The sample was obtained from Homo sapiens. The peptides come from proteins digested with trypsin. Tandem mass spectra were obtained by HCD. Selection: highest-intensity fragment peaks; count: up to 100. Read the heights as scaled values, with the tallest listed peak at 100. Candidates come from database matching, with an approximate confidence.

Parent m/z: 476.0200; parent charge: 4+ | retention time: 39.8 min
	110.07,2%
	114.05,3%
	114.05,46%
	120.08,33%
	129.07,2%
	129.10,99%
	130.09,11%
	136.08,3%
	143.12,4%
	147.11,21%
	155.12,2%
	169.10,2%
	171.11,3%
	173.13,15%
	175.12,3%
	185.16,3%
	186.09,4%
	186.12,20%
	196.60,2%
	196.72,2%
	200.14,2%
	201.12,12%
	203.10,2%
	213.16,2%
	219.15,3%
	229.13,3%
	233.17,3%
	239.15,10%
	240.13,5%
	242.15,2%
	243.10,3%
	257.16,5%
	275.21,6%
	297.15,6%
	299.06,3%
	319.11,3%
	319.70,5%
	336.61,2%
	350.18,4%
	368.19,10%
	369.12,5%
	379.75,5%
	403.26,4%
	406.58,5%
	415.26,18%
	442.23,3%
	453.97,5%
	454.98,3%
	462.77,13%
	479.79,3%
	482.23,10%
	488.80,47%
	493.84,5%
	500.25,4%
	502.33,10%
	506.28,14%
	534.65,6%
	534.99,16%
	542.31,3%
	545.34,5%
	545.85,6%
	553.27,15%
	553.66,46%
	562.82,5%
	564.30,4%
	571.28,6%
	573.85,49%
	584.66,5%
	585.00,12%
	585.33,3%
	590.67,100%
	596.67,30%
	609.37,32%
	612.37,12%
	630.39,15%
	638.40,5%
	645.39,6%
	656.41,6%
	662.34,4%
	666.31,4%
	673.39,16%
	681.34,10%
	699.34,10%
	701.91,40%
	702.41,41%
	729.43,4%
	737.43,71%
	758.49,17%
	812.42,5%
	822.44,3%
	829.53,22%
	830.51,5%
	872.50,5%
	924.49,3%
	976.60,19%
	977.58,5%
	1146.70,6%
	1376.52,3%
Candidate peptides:
- [+42.0106]-AEGKAGGAAGLFAKQVQKK (0.99)
Theoretical neutral mass: 1900.0530 Da; Mass error: -1.1 ppm; Cleavages seen: 17 of 18; From protein: Bridging integrator 2 (BIN2, Q9UBW5); Location: 2-20; Taxon: Homo sapiens
Fragment matches:
ion	m/z
y1 +K	147.11
y2 +K	275.21
y3 +Q	403.26
y4 +V	502.33
y5 +Q	630.39
y6 +K	758.49
y6^2	379.75
y7 +A	829.53
y7^2	415.26
y8 +F	976.60
y8^2	488.80
y9^2 +L	545.34
y10 +G	1146.70
y10^2	573.85
y11^2 +A	609.37
y11^3	406.58
y13^2 +GA	673.39
y14^2 +G	701.91
y15^2 +A	737.43
y16^3 +K	534.65
y17^3 +G	553.66
y18^3 +E	596.67
b1 +[+42.0106]-A	114.05
b2 +E	243.10
y1-H2O	129.10
y1-NH3	130.09
b8-H2O	666.31
internal AG	129.07
internal GL-CO	143.12
internal GL	171.11
internal AGG	186.09
internal GK	186.12
internal KA	200.14
internal AGL	242.15
internal KQ	257.16
immonium F	120.08
y9^2 13C	545.85
y14^2 13C	702.41